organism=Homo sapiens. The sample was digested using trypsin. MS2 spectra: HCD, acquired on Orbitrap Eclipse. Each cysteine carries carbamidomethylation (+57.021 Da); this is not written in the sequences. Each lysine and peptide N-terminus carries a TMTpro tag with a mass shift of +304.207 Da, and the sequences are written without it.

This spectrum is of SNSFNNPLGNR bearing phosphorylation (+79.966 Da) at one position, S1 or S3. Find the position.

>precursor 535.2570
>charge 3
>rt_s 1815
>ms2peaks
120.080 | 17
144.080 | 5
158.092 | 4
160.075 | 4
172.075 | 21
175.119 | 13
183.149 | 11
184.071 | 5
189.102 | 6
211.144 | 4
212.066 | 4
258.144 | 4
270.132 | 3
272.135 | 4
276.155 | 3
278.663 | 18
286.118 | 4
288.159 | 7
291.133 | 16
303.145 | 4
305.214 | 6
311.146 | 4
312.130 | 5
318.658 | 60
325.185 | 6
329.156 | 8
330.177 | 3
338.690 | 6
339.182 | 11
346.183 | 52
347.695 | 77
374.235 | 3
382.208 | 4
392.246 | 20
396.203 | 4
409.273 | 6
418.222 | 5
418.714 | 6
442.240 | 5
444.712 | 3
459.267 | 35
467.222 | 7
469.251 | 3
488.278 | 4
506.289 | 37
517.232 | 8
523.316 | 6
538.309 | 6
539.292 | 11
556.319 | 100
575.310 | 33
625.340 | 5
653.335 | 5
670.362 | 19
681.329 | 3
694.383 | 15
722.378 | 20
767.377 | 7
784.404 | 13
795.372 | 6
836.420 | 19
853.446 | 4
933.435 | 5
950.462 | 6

S3 is the site: SNS(ph)FNNPLGNR. The ions b1 at 392.246 and b2 at 506.289 fit S3 and not S1.

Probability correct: 0.99
Annotation:
| m/z | ion |
|---|---|
| 556.32 | y5 |
| 346.18 | y3 |
| 506.29 | b2 |
| 459.27 | y4 |
| 575.31 | b3-H3PO4 |
| 392.25 | b1 |
| 722.38 | b4-H3PO4 |
| 836.42 | b5-H3PO4 |
| 670.36 | y6 |
| 278.66 | y5++ |
| 120.08 | F immonium |
| 784.40 | y7 |
| 175.12 | y1 |
| 183.15 | internal PL-CO |
| 539.29 | y5-NH3 |
| 329.16 | y3-NH3 |
| 767.38 | y7-NH3 |
| 305.21 | tag ion |
| 325.19 | internal NPL |
| 950.46 | b6-H3PO4 |
| 653.34 | y6-NH3 |
| 442.24 | y4-NH3 |
| 272.14 | y2-NH3 |
| 211.14 | internal PL |
| 488.28 | b2-H2O |
| 382.21 | internal NPLG |
| 158.09 | y1-NH3 |